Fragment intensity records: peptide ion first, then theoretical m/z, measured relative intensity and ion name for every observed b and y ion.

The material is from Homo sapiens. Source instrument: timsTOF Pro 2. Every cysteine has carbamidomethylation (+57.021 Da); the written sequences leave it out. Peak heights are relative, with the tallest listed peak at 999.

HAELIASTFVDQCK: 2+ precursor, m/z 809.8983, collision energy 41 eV
m=451.2299 h=999 "b4"
m=1055.4827 h=662 "y9"
m=649.2974 h=473 "y5"
m=970.4993 h=468 "b9"
m=635.3511 h=431 "b6"
m=338.1459 h=415 "b3"
m=550.2290 h=394 "y4"
m=1168.5667 h=384 "y10"
m=1312.6532 h=379 "b12"
m=1481.7305 h=321 "y13"
m=564.3140 h=284 "b5"
m=984.4455 h=268 "y8"
m=1069.5676 h=263 "b10"
m=823.4308 h=252 "b8"
m=796.3658 h=247 "y6"
m=897.4135 h=237 "y7"
m=435.2020 h=163 "y3"
m=1184.5946 h=95 "b11"
m=1281.6508 h=47 "y11"
m=1410.6934 h=47 "y12"

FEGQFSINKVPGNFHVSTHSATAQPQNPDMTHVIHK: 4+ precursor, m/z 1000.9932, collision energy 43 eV
m=708.8563 h=999 "y12^2"
m=596.3006 h=626 "y10^2"
m=539.2791 h=480 "y9^2"
m=1150.0660 h=480 "y21^2"
m=783.3910 h=440 "b14^2"
m=1293.1302 h=433 "b24^2"
m=709.8568 h=420 "b13^2"
m=1405.6859 h=380 "b26^2"
m=1191.5939 h=373 "y10"
m=1150.5891 h=366 "b10"
m=1077.5510 h=353 "y9"
m=772.8856 h=346 "y13^2"
m=1416.7052 h=313 "y12"
m=1426.1882 h=186 "y26^2"
m=1006.4919 h=67 "y18^2"

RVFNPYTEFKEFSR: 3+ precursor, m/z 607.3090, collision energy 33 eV
m=517.2881 h=999 "b4"
m=333.6821 h=726 "y5^2"
m=403.2452 h=617 "b3"
m=407.2163 h=601 "y6^2"
m=538.2620 h=594 "y4"
m=666.3569 h=571 "y5"
m=409.2194 h=530 "y3"
m=256.1768 h=496 "b2"
m=471.7376 h=416 "y7^2"
m=832.4094 h=412 "y13^2"
m=942.4680 h=401 "y7"
m=878.4519 h=379 "b7"
m=1043.5156 h=379 "y8"
m=652.3195 h=356 "y10^2"
m=439.7296 h=352 "b7^2"
m=706.3539 h=337 "b11^2"
m=777.4042 h=288 "b6"
m=307.6741 h=284 "b5^2"
m=614.3409 h=272 "b5"
m=1007.4945 h=261 "b8"
m=1206.5790 h=254 "y9"
m=522.2615 h=242 "y8^2"
m=1303.6317 h=238 "y10"
m=1154.5629 h=223 "b9"
m=262.1510 h=163 "y2"
m=1411.7004 h=140 "b11"
m=813.4254 h=95 "y6"

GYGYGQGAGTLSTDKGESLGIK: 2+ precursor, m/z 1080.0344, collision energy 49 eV
m=517.3344 h=999 "y5"
m=831.4935 h=999 "y8"
m=1134.6001 h=984 "y11"
m=1213.5483 h=956 "b13"
m=441.1768 h=927 "b4"
m=1405.7533 h=883 "y14"
m=1456.6703 h=840 "b15"
m=1047.5681 h=753 "y10"
m=1247.6842 h=739 "y12"
m=703.3985 h=565 "y7"

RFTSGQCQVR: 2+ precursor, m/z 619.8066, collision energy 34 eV
m=274.1874 h=999 "y2"
m=1082.5048 h=999 "y9"
m=492.2565 h=775 "b4"
m=677.3365 h=629 "b6"
m=562.2766 h=618 "y4"
m=1064.4941 h=606 "b9"
m=965.4258 h=494 "b8"
m=935.4363 h=438 "y8"
m=834.3887 h=337 "y7"

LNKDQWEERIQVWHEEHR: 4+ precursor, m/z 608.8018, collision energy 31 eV
m=600.2938 h=999 "b9^2"
m=720.8651 h=833 "b11^2"
m=228.1343 h=728 "b2"
m=312.1779 h=715 "y2"
m=824.4030 h=700 "y12^2"
m=354.1646 h=645 "y5^2"
m=656.8359 h=562 "b10^2"
m=893.4012 h=548 "y6"
m=441.2205 h=541 "y3"
m=447.2043 h=527 "y6^2"
m=770.3994 h=506 "b12^2"
m=917.4426 h=506 "y13^2"
m=1038.9854 h=493 "y15^2"
m=560.7678 h=486 "y8^2"
m=707.3220 h=451 "y5"
m=570.2631 h=402 "y4"
m=914.4366 h=375 "b7"
m=1440.7230 h=319 "b11"
m=471.2562 h=305 "b4"
m=1233.6123 h=187 "y9"
m=1312.6644 h=139 "b10"
m=981.4719 h=62 "y14^2"

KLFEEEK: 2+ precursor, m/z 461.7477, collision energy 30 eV
m=776.3825 h=999 "b6"
m=681.3090 h=866 "y5"
m=534.2406 h=855 "y4"
m=647.3399 h=843 "b5"
m=794.3931 h=366 "y6"

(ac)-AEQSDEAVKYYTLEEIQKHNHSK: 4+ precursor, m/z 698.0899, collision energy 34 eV
m=895.4470 h=999 "y14^2"
m=243.0975 h=988 "b2"
m=625.3178 h=935 "y10^2"
m=732.3837 h=859 "y12^2"
m=813.9153 h=849 "y13^2"
m=458.1881 h=763 "b4"
m=878.4591 h=763 "y7"
m=702.2577 h=752 "b6"
m=622.3056 h=698 "y5"
m=1009.0287 h=698 "y16^2"
m=560.7965 h=687 "y9^2"
m=681.8599 h=687 "y11^2"
m=750.4006 h=644 "y6"
m=1044.5472 h=612 "y17^2"
m=371.1561 h=601 "b3"
m=956.4465 h=601 "b16^2"
m=1120.5858 h=591 "y9"
m=770.8619 h=537 "b13^2"
m=1362.7124 h=516 "y11"
m=959.4945 h=494 "y15^2"
m=496.2752 h=483 "y8^2"
m=1166.5820 h=483 "y19^2"
m=485.2467 h=473 "y4"
m=573.2151 h=408 "b5"
m=991.5432 h=344 "y8"
m=773.2948 h=258 "b7"
m=1163.5215 h=236 "b10"
m=1210.0980 h=204 "y20^2"